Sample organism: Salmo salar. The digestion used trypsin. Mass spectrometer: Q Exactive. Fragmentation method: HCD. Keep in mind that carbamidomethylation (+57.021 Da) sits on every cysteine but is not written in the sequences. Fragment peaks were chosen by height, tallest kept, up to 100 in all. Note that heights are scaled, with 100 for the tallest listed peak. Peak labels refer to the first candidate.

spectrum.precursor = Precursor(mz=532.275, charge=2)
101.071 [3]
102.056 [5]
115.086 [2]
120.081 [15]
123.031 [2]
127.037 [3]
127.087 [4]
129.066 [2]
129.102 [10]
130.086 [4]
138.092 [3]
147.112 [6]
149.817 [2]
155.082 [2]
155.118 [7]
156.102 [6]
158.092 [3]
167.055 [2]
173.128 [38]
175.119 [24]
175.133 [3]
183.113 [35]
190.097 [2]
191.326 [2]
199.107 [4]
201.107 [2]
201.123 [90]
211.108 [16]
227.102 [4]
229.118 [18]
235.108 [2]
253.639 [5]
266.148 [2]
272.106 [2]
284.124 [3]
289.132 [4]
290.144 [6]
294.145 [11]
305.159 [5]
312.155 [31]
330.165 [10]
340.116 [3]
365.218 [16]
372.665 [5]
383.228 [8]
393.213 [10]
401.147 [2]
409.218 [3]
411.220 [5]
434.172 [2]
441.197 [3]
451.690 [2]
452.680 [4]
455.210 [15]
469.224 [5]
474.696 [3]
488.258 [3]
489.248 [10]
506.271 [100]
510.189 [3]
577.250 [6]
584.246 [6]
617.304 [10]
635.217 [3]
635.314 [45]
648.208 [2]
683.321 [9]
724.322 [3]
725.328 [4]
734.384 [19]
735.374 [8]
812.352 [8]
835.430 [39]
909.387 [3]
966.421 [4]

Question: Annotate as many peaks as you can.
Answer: a1 102.06, immonium F 120.08, y1-NH3 158.09, y1 175.12, internal EP-CO 199.11, a2 201.12, b2-H2O 211.11, internal EP 227.10, b2 229.12, internal SF 235.11, y4^2+ 253.64, y2-NH3 305.16, b3-H2O 312.16, b3 330.17, y3 409.22, b4-H2O 411.22, y4-H2O 488.26, y4-NH3 489.25, y4 506.27, y5-H2O 617.30, y5 635.31, y6 734.38, y7 835.43

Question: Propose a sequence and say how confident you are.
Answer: EVTVEPSFR, 99%

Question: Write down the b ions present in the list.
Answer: b2 and b3.